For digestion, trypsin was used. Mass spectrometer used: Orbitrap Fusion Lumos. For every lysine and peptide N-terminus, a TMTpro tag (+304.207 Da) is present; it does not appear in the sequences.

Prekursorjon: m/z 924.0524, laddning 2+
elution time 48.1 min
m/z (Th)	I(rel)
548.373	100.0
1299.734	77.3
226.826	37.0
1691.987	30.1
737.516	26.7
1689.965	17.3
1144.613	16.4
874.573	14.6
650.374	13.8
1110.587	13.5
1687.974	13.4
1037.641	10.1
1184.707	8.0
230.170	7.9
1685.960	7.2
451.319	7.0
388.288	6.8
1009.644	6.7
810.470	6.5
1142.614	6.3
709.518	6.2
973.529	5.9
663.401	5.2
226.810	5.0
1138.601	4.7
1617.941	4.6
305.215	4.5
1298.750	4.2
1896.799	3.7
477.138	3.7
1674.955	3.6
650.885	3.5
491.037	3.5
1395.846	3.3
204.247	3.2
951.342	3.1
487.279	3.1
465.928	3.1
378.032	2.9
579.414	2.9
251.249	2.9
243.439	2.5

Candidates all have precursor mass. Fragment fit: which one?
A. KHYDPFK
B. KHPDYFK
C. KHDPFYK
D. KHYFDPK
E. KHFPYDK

The answer is D. The b and y ions that match come to 8 for A, 6 for B, 6 for C, 12 for D and 6 for E.

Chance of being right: 0.99
Identified fragments: {"y2": 548.373, "b5": 1299.734, "b1": 737.516, "b2": 874.573, "b5 2+": 650.374, "y6": 1110.587, "b3": 1037.641, "b4": 1184.707, "y1": 451.319, "a3": 1009.644, "y4": 810.470, "a1": 709.518, "y5": 973.529, "y3": 663.401, "cleaved tag": 305.215}